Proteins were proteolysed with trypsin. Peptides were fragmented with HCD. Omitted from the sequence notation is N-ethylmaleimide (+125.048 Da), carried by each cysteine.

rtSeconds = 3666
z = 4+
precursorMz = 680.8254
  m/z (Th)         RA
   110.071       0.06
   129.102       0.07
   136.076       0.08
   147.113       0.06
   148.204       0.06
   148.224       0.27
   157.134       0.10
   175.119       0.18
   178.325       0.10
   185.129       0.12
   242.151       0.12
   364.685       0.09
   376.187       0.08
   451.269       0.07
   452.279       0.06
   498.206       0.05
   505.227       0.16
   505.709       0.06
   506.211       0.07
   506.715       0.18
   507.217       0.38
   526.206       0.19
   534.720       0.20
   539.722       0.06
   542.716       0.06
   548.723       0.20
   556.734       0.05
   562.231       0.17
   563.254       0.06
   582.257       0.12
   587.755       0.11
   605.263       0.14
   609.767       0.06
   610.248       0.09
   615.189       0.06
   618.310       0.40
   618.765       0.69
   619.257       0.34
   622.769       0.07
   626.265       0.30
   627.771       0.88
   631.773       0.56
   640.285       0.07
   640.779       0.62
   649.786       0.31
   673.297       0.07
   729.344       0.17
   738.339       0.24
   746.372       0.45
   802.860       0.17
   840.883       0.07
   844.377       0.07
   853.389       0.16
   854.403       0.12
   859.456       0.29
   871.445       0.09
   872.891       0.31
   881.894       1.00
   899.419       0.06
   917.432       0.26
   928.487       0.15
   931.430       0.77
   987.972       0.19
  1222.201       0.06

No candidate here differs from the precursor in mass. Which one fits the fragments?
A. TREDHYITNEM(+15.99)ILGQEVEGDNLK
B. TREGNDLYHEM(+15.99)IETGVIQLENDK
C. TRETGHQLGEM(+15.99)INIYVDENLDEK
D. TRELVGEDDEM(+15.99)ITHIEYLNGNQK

B

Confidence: 0.99
Matched peaks:
- imm H, 110.071
- y1-18, 129.102
- imm Y, 136.076
- y1, 147.113
- y6-18^2+, 364.685
- y3, 376.187
- y4, 505.227
- y5, 618.310
- b6, 673.297
- y6-17, 729.344
- b12^2+, 738.339
- y6, 746.372
- b13^2+, 802.860
- b14-18^2+, 844.377
- b14^2+, 853.389
- y7, 859.456
- b15-18^2+, 872.891
- b15^2+, 881.894
- b16^2+, 931.430
- b17^2+, 987.972